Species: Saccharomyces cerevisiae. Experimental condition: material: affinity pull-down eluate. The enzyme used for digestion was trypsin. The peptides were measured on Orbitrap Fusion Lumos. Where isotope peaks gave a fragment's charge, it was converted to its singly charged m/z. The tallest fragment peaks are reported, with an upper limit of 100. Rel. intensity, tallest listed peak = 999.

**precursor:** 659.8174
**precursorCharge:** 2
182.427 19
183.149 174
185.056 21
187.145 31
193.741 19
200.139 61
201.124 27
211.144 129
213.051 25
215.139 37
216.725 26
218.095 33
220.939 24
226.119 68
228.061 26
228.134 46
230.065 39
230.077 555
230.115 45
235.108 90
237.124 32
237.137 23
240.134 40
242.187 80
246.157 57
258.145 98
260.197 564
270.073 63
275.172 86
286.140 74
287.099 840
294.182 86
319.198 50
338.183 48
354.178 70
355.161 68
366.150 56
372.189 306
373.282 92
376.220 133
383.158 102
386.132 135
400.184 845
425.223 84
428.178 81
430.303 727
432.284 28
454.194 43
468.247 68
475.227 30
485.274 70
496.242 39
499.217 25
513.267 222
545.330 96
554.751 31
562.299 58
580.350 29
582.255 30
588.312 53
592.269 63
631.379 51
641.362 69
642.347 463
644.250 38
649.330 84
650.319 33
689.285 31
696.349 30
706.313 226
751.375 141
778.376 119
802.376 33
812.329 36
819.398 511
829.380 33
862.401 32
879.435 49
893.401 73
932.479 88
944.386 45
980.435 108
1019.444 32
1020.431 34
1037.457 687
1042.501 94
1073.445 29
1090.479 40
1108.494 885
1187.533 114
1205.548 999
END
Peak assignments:
mz,ion
183.149,a(2)
211.144,b(2)
226.119,PAG internal
258.145,y(2)-NH3
275.172,y(2)
376.220,y(3)
428.178,PAGSD internal
554.751,y(10)++
562.299,y(4)
649.330,y(5)
778.376,y(6)
893.401,y(7)
980.435,y(8)
1019.444,y(9)-H2O
1020.431,y(9)-NH3
1037.457,y(9)
1090.479,y(10)-H2O
1108.494,y(10)
1187.533,y(11)-H2O
1205.548,y(11)
Candidate peptides:
1. LPAGSDESWTQK, 99%
Mods: none | Monoisotopic mass: 1317.6201 Da | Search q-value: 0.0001 | Source protein: Myosin-2 (MYO2, P19524) | Measured neutral mass: 1317.620 Da | Order taken from the database: Q11-K12